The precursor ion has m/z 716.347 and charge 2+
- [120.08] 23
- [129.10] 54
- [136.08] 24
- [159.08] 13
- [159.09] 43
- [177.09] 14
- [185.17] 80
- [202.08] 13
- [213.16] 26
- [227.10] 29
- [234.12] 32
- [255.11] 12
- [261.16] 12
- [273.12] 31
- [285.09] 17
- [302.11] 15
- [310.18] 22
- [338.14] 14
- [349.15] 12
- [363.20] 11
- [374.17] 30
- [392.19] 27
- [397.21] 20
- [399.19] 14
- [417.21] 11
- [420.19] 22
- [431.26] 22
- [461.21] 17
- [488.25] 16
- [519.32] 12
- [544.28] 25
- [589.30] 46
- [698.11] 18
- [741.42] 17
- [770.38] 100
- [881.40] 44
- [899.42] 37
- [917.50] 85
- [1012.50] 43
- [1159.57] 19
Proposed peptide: ASNFLEPEFSKY [99%]
Modified residues: none
Theoretical neutral mass: 1430.6718 Da
Backbone bonds with an ion: 8 of 11
Source protein: Discoidin, CUB and LCCL domain-containing protein 2 (DCBLD2, Q96PD2)
Position in protein: 199-210
Neutral mass: 1430.679 Da
Order taken from the database: A1-S2, P7-E8, K11-Y12
Fragment ions: 120.08: imm F; 136.08: imm Y; 159.08: b2; 255.11: b3-H2O; 273.12: b3; 310.18: y2; 349.15: int. SNF; 363.20: int. FSK; 374.17: int. PEF; 392.19: a4; 397.21: y3; 420.19: b4; 461.21: int. PEFS; 544.28: y4; 589.30: int. PEFSK; 770.38: y6; 881.40: y7-H2O; 899.42: y7; 1012.50: y8; 1159.57: y9

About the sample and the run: The sample was sourced from Homo sapiens. Sample conditions: extract: MHC class I immunoprecipitated peptides. Which protease was used? None; the peptides were measured undigested. The instrument was orbitrap.